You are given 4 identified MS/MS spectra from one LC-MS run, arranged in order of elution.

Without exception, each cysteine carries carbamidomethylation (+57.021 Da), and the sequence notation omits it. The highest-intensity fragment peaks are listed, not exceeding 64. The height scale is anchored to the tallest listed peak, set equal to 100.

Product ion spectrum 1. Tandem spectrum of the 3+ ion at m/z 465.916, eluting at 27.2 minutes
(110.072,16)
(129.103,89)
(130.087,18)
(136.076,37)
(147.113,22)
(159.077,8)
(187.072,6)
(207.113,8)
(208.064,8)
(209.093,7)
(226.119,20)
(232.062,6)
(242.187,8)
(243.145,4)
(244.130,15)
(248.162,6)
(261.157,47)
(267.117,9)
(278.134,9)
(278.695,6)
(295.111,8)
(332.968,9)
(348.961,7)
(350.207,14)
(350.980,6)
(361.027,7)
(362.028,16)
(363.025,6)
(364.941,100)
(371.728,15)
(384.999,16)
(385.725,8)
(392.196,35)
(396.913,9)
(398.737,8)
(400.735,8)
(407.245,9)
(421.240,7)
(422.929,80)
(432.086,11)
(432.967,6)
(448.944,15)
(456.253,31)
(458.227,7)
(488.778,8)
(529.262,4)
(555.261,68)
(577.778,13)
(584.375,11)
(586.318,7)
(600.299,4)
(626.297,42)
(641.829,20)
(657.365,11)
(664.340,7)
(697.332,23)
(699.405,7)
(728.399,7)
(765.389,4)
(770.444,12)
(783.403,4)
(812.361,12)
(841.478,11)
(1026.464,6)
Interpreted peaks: {"y1 +K": 147.11, "y2 +N": 261.16, "y3 +M": 392.20, "y4 +Y": 555.26, "y4^2+": 278.13, "y5 +A": 626.30, "y6 +A": 697.33, "y7 +D": 812.36, "y9 +DV": 1026.46, "y10^2+ +K": 577.78, "y11^2+ +K": 641.83, "b2 +LK": 242.19, "b5 +KDV": 584.38, "b6 +D": 699.41, "b6^2+": 350.21, "b7 +A": 770.44, "b7^2+": 385.73, "b8 +A": 841.48, "b8^2+": 421.24, "y1-H2O": 129.10, "y1-NH3": 130.09, "y2-H2O": 243.15, "y2-NH3": 244.13, "int. DA-CO": 159.08, "int. DA": 187.07, "int. YM-CO": 267.12, "int. YM": 295.11, "int. KDVD": 458.23, "imm Y": 136.08}
Proposed sequence: LKKDVDAAYMNK [secure, 99%]

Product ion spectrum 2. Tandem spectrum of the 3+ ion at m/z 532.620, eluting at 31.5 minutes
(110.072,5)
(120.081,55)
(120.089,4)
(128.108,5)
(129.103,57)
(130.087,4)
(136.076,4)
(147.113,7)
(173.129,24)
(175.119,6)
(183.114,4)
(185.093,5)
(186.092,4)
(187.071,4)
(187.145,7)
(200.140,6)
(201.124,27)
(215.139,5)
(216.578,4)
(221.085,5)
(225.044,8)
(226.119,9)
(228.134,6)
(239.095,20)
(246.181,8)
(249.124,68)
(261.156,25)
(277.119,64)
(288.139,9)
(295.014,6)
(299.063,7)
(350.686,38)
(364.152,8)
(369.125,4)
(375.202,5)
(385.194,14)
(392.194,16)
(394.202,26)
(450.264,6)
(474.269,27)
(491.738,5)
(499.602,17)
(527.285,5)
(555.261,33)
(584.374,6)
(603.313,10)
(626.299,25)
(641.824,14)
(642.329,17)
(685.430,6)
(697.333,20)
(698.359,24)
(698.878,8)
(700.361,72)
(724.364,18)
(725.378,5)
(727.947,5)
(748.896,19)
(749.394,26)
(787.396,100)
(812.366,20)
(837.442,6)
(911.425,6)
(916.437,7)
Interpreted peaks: {"y1 +K": 147.11, "y2 +N": 261.16, "y3 +M": 392.19, "y4 +Y": 555.26, "y5 +A": 626.30, "y6 +A": 697.33, "y7 +D": 812.37, "y8 +V": 911.43, "y11^2+ +KKD": 641.82, "y12^2+ +L": 698.36, "y13^2+ +T": 748.90, "b2 +VT": 201.12, "b6": 685.43, "b8^2+ +VD": 450.26, "b13^2+": 725.38, "y1-H2O": 129.10, "y1-NH3": 130.09, "b2-H2O": 183.11, "a2": 173.13, "imm Y": 136.08, "y11^2+ isotope": 642.33, "y13^2+ isotope": 749.39}
Proposed sequence: VTLKKDVDAAYMNK [secure, 99%]

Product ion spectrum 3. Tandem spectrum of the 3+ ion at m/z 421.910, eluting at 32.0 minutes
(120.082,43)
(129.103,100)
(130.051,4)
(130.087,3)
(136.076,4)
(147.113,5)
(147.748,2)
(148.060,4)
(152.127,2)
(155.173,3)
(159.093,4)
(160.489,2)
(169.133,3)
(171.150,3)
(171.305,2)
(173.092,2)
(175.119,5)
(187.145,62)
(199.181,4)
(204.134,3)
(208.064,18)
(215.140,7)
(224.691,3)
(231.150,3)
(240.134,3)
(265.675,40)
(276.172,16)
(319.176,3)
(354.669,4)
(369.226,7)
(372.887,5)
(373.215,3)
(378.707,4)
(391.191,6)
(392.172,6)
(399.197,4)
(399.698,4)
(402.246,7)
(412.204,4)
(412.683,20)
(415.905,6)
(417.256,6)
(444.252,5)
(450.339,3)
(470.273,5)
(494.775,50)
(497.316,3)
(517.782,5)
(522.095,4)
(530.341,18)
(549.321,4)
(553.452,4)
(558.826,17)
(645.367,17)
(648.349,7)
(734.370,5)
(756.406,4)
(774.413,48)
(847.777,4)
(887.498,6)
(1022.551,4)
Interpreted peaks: {"y1 +K": 147.11, "y3 +RN": 417.26, "y4 +L": 530.34, "y4^2+": 265.68, "y5 +D": 645.37, "y6 +E": 774.41, "y7 +I": 887.50, "y7^2+": 444.25, "y8^2+ +T": 494.78, "y9^2+ +K": 558.83, "y9^3+": 372.89, "b2 +FK": 276.17, "b6": 734.37, "y1-H2O": 129.10, "y1-NH3": 130.09, "y6-H2O": 756.41, "y6-H2O^2+": 378.71, "precursor-H2O^3+": 415.91, "int. TI-CO": 187.15, "int. TI": 215.14, "imm F": 120.08}
Proposed sequence: FKTIEDLRNK [secure, 99%]

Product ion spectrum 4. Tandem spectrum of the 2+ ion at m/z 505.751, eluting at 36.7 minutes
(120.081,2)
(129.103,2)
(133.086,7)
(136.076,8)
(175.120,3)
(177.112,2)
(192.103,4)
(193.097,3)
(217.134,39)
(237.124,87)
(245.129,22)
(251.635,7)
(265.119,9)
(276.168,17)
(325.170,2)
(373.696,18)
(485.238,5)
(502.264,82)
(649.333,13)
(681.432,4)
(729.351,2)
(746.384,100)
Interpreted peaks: {"y1 +R": 175.12, "y2 +T": 276.17, "y4 +PE": 502.26, "y4^2+": 251.64, "y5 +F": 649.33, "y5^2+": 325.17, "y6 +P": 746.38, "y6^2+": 373.70, "b2 +TY": 265.12, "y4-NH3": 485.24, "a2": 237.12, "int. PF-CO": 217.13, "int. PF": 245.13, "imm F": 120.08, "imm Y": 136.08}
Proposed sequence: TYPFPETR [secure, 99%]

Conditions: Taxon: Homo sapiens. Fragmented by HCD.